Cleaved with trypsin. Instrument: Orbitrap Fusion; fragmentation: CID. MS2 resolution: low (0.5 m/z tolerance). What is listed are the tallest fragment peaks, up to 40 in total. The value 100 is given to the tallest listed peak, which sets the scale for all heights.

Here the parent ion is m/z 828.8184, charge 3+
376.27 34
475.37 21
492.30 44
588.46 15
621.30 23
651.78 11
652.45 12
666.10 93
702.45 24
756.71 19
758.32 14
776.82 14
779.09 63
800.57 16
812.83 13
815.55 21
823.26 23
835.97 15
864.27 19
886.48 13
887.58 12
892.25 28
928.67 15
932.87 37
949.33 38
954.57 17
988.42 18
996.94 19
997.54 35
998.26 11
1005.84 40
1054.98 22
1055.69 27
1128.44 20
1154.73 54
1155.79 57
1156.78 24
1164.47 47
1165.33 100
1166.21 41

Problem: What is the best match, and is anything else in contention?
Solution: [TMT6plex]-FDEHQSK[TMT6plex]PEILNLVK[TMT6plex] (confidence 0.99)

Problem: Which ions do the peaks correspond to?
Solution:
y1	376.27
y2	475.37
y3	588.46
y4	702.45
y5	815.55
y6	928.67
y8	1154.73
y9^2	756.71
y11^2	864.27
y12^2	932.87
y13^2	997.54
b2	492.30
b3	621.30
b4	758.32
b5	886.48
b7^2	666.10
b9^2	779.09
b11^2	892.25
b12^2	949.33
b13^2	1005.84
b14^2 or y14^2	1054.98